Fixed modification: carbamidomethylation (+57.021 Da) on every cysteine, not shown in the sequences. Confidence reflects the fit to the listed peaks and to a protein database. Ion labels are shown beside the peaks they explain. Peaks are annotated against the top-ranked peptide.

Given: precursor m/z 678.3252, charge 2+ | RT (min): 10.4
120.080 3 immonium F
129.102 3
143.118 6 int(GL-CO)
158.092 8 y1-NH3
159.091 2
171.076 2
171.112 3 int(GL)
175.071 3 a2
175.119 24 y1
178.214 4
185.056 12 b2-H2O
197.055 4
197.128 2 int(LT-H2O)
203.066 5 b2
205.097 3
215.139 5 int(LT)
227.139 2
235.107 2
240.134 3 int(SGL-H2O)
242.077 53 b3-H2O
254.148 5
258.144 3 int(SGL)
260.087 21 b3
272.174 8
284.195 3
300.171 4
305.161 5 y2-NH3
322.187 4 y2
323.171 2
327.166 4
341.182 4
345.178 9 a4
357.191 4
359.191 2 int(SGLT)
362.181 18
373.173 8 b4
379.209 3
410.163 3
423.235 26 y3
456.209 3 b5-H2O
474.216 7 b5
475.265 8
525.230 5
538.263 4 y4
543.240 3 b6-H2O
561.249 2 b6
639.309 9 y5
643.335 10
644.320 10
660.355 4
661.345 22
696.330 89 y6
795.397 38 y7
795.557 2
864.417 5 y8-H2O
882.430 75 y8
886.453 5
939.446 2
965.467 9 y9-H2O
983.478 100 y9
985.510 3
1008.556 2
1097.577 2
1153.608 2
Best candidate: DSGLTSVGTDTFR
Match probability: 0.99
Other contenders: n/a
Precursor error: -0.5 ppm
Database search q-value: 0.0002
Observed mass: 1354.636 Da

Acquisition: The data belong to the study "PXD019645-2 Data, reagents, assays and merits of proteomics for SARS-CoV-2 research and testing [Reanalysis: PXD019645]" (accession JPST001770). Proteins were subjected to digestion with trypsin. Mass spectrometer: Orbitrap Fusion Lumos.